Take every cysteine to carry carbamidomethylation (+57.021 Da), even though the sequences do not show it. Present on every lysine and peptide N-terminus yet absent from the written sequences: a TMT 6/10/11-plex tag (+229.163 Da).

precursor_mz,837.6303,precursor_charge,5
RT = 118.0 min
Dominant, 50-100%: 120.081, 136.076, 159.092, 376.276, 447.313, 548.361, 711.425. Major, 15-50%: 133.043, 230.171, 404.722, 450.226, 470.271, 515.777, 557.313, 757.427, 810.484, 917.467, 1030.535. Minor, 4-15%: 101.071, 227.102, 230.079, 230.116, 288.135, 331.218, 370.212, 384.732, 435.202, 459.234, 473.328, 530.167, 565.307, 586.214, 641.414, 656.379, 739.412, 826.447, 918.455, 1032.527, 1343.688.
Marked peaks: 376.28 -> y1 +K | 447.31 -> y2 +A | 548.36 -> y3 +T | 711.43 -> y4 +Y | 810.48 -> y5 +V | 331.22 -> b1 +T | 557.31 -> b3 +PE | 656.38 -> b4 +V | 757.43 -> b5 +T | 917.47 -> b6 +C | 1030.54 -> b7 +L | 1343.69 -> b10 +VVD | 739.41 -> b5-H2O | 227.10 -> internal-PE | 230.08 -> internal-DN | 288.14 -> internal-TW | 435.20 -> internal-TWF | 101.07 -> imm(Q) | 120.08 -> imm(F) | 133.04 -> imm(C(cam)) | 136.08 -> imm(Y) | 159.09 -> imm(W) | 230.17 -> cleaved tag
Suggested sequence: TPEVTCLVVDLGPDDSDVQITWFVDNTQVYTAK
How sure: 0.90
Modified residues: only the fixed ones
Chemical formula: C181[13C]8H293N41[15N]2O61S
Precursor error: +1.8 ppm
Share of listed intensity explained: 76%
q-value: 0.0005
Order taken from the database: P2-E3, V8-D10, L11-Q28

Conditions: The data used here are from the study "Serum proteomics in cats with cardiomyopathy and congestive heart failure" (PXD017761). The sample originates from Felis catus. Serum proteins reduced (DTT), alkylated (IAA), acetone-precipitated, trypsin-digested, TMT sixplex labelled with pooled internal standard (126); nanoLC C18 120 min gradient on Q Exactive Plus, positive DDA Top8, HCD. Conditions of this sample: material: serum. Digest: trypsin.